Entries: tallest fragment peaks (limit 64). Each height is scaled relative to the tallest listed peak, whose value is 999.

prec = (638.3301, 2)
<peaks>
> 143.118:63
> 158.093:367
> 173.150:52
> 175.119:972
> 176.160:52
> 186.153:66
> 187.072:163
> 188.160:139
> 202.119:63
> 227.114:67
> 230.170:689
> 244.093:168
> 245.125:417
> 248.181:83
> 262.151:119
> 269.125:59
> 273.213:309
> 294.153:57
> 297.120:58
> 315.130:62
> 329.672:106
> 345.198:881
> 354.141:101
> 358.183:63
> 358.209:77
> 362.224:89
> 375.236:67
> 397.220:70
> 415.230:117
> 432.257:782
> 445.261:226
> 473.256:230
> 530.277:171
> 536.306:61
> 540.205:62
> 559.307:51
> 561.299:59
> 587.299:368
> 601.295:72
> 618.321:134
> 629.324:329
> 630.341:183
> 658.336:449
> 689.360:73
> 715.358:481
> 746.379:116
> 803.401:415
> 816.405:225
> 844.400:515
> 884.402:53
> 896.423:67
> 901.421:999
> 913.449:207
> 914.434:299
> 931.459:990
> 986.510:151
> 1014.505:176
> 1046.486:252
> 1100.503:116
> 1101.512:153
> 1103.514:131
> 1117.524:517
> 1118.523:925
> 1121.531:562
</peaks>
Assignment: [TMT6plex]-DQGGAGEGLSR (prob. 0.99)
PTMs: a TMT 6/10/11-plex tag on the N-terminus; Calculated monoisotopic mass: 1274.6418 Da; Precursor error: +3.0 ppm; Share of listed intensity explained: 73%; Taxon: Mus musculus; Order not fixed by the main ion series: none
Identified fragments: y1 +R (175.119) | y2 +S (262.151) | y3 +L (375.236) | y4 +G (432.257) | y5 +E (561.299) | y6 +G (618.321) | y7 +A (689.360) | y8 +G (746.379) | y9 +G (803.401) | y10 +Q (931.459) | b1 +[TMT6plex]-D (345.198) | b2 +Q (473.256) | b3 +G (530.277) | b4 +G (587.299) | b5 +A (658.336) | b6 +G (715.358) | b7 +E (844.400) | b8 +G (901.421) | b9 +L (1014.505) | y1-NH3 (158.093) | y2-NH3 (245.125) | y3-NH3 (358.209) | y4-NH3 (415.230) | y6-NH3 (601.295) | y10-H2O (913.449) | y10-NH3 (914.434) | b8-NH3 (884.402) | a2 (445.261) | a4 (559.307) | a5 (630.341) | a7 (816.405) | a9 (986.510) | p-H2O(2+) (629.324) | internal GE (187.072) | internal GEG (244.093) | internal GAGE (315.130) | tag ion (230.170)

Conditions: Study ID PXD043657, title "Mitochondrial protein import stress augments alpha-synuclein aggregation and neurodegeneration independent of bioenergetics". The material is from Mus musculus. Recorded for this sample: material: spinal cord, Triton X-100 insoluble fraction; extract: 0.5% Triton X-100 insoluble fraction. Proteins were digested with trypsin. The peptides were measured on Orbitrap Fusion Lumos.